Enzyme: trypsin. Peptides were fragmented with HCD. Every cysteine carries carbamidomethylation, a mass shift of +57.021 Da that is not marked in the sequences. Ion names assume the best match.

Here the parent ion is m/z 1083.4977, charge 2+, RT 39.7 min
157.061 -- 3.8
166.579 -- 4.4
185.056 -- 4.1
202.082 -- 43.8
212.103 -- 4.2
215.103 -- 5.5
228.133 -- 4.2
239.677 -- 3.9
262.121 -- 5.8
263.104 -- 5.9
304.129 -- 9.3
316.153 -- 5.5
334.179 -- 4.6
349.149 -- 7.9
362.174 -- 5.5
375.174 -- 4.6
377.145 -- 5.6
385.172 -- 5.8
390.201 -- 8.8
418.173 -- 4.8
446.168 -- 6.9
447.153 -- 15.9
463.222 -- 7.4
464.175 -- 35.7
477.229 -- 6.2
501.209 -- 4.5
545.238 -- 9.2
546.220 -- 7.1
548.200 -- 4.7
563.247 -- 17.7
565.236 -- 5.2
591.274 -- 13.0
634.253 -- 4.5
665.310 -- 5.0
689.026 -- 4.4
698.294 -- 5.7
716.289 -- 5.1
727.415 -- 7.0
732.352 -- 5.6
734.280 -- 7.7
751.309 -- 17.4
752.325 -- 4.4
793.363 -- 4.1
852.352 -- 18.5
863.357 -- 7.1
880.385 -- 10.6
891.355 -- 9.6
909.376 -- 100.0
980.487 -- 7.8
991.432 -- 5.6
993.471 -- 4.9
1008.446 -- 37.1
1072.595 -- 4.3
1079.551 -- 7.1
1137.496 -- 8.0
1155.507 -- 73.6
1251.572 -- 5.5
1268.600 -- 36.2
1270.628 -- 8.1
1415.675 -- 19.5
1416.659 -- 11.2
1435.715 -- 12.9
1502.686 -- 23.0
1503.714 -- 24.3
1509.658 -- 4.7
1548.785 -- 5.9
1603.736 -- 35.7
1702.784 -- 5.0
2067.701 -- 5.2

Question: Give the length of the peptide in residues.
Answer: 19 residues long.

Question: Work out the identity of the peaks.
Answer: 390.201 is y3 +NEK, 477.229 is y4 +S, 591.274 is y5 +N, 751.309 is y6 +C, 852.352 is y7 +T, 909.376 is y8 +G, 1008.446 is y9 +V, 1155.507 is y10 +F, 1268.600 is y11 +I, 1502.686 is y13 +SF, 1603.736 is y14 +T, 1702.784 is y15 +V, 202.082 is b2 +SN, 349.149 is b3 +F, 464.175 is b4 +D, 563.247 is b5 +V, 1415.675 is b13, 734.280 is y6-17, 891.355 is y8-18, 991.432 is y9-17, 1137.496 is y10-18, 1251.572 is y11-17, 793.363 is y14-18^2, 185.056 is b2-17, 446.168 is b4-18, 447.153 is b4-17, 545.238 is b5-18, 546.220 is b5-17, 880.385 is b8-18, 993.471 is b9-18, 215.103 is int. DV, 262.121 is int. NF, 263.104 is int. FD, 316.153 is int. DVT, 377.145 is int. NFD, 418.173 is int. VGTC, 463.222 is int. FDVT

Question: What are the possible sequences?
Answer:
1. SNFDVTSFIFVGTCNSNEK (high, 99%)

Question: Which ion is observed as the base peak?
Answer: Peak m/z 909.376 -> y8: the last 8 residues (GTCNSNEK), charge 1+.